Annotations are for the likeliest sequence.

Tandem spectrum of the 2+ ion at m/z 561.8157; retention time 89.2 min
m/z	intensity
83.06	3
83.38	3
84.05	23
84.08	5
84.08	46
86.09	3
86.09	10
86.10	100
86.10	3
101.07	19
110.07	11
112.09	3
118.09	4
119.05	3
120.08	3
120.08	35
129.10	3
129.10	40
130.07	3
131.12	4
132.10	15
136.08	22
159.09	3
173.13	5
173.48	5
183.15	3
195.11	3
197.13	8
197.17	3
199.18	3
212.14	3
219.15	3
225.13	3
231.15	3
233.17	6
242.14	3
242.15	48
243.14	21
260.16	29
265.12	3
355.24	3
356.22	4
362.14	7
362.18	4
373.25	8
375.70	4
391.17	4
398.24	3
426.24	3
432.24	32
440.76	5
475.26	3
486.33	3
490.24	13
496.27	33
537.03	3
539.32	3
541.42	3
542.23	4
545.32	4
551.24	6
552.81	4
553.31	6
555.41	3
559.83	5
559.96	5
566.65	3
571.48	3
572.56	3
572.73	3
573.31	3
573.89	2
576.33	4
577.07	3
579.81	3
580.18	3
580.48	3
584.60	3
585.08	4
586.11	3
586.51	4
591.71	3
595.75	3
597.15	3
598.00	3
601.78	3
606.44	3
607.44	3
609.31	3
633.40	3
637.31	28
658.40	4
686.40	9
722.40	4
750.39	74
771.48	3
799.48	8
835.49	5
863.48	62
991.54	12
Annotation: {"y_1 +L": 132.10, "y_2 +Q": 260.16, "y_3 +L": 373.25, "y_4 +L": 486.33, "y_5 +F": 633.40, "b_3 +KM[+15.9949]D": 391.17, "b_4 +V": 490.24, "b_5 +F": 637.31, "b_6 +L": 750.39, "b_6++": 375.70, "b_7 +L": 863.48, "b_7++": 432.24, "b_8 +Q": 991.54, "b_8++": 496.27, "y_2-H2O": 242.15, "y_2-NH3": 243.14, "y_3-H2O": 355.24, "y_3-NH3": 356.22, "b_2-CH4SO": 212.14, "b_4-CH4SO": 426.24, "b_5-CH4SO": 573.31, "b_6-CH4SO": 686.40, "b_7-CH4SO": 799.48, "a_5": 609.31, "a_6": 722.40, "a_7": 835.49, "p-H2O++": 552.81, "M[+15.9949]DV internal": 362.14, "DVF internal": 362.18, "DVFL internal": 475.26, "immonium Q-NH3": 84.05, "immonium K-NH3": 84.08, "immonium L/I": 86.10, "immonium Q": 101.07, "immonium F": 120.08}
Ranking:
  KM[+15.9949]DVFLLQL (99%)
Modified residues: oxidation on M2
Elemental formula: C52H87N11O14S
Monoisotopic mass: 1121.6155 Da
Precursor error: +1.2 ppm
Matched intensity: 70%
Bonds covered: 6 of 8
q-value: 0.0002
From protein: Protein NYNRIN (NYNRIN, Q9P2P1)
Protein's organism: Homo sapiens
Neutral mass: 1121.617 Da

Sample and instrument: Species of origin: Homo sapiens. Conditions of this sample: run type: fraction series; strain: SK-N-MC expressing HLA-A*02:01; material: cells; health: Ewing sarcoma; treatment: interferon gamma; dose: 100 IU/mL; time: 24 h; extract: HLA class I peptides (bb7.2 immunoprecipitation); fraction: 5. A protease was not used on the sample before the peptides were measured. Fragment spectra were generated by HCD and measured on Orbitrap Fusion.